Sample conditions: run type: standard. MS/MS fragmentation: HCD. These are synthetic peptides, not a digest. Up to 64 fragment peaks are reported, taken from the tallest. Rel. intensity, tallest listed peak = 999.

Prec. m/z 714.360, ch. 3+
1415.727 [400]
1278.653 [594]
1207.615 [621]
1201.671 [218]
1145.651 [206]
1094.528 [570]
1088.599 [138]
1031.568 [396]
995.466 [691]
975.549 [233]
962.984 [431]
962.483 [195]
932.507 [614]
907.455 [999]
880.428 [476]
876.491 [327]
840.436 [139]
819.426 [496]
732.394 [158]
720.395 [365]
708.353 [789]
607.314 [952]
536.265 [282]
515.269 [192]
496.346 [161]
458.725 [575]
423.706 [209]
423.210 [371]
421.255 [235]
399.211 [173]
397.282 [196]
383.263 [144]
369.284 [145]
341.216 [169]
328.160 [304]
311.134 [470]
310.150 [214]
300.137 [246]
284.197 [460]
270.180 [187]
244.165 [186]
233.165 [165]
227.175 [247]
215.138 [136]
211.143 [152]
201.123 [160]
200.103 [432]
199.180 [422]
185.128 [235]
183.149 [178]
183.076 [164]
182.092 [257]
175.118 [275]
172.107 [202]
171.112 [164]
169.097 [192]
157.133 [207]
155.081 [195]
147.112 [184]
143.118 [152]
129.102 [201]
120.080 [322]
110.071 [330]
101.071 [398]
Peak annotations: 175.12 = y1, 421.26 = y3, 607.31 = y5, 720.40 = y6, 880.43 = y7, 995.47 = y8, 1094.53 = y9, 1207.62 = y10, 1278.65 = y11, 1415.73 = y12, 708.35 = y12^2+, 907.46 = y16^2+, 200.10 = b2, 328.16 = b3, 962.48 = y17-H2O^2+, 962.98 = y17-NH3^2+, 182.09 = b2-H2O, 183.08 = b2-NH3, 310.15 = b3-H2O, 311.13 = b3-NH3, 423.21 = b8-H2O^2+, 423.71 = b8-NH3^2+, 458.73 = b9-H2O^2+, 515.27 = b10-H2O^2+, 101.07 = a1, 172.11 = a2, 143.12 = LG-CO internal, 157.13 = AL-CO internal, 169.10 = PA internal, 171.11 = LG internal, 185.13 = AL internal, 284.20 = ALV internal, 300.14 = PAM internal, 536.27 = PAMVH internal, 110.07 = immonium H, 120.08 = immonium F
Leading candidate: QAQPAMVHALVDC(+57.02)LGEFVR, very strong, 99%
Monoisotopic mass: 2140.0558 Da; Share of listed intensity explained: 69%; Observed mass: 2140.058 Da